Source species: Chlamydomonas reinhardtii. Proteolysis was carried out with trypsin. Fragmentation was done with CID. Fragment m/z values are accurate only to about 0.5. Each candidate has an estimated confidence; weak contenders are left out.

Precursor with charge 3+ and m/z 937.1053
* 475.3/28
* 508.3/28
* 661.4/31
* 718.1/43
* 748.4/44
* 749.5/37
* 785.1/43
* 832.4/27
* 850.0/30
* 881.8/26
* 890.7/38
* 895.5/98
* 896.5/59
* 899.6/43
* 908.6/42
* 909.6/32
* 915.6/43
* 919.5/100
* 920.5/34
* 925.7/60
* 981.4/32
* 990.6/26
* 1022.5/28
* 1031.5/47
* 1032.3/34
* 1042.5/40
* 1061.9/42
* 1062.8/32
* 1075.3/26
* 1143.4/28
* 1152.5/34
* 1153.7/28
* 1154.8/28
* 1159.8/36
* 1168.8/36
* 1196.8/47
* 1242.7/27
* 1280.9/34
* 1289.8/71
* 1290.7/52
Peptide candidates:
1. VSSVAC(+57.02)GSEHSLAATEAGTVFSWGWGR (0.90)
PTMs: carbamidomethylation on C6 | Formula: C122H181N35O40S | Calculated monoisotopic mass: 2808.2926 Da | Share of listed intensity explained: 36% | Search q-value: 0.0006 | Protein match: UV-B photoreceptor (CHLRE_05g230600v5, A0A141CN32) | Protein positions: 170-196 | Observed mass: 2808.294 Da
Labelled peaks: y4 (475.3) | y7 (895.5) | y10 (1152.5) | b19²⁺ (908.6) | b24²⁺ (1196.8) | b25²⁺ (1289.8) | y5 or b7 (661.4) | y6 or b8 (748.4) | b21-H2O²⁺ or y19-H2O²⁺ (1022.5) | y19²⁺ or b21²⁺ (1031.5) | y20²⁺ or b22²⁺ (1075.3) | y7 isotope (896.5) | y10 isotope (1153.7)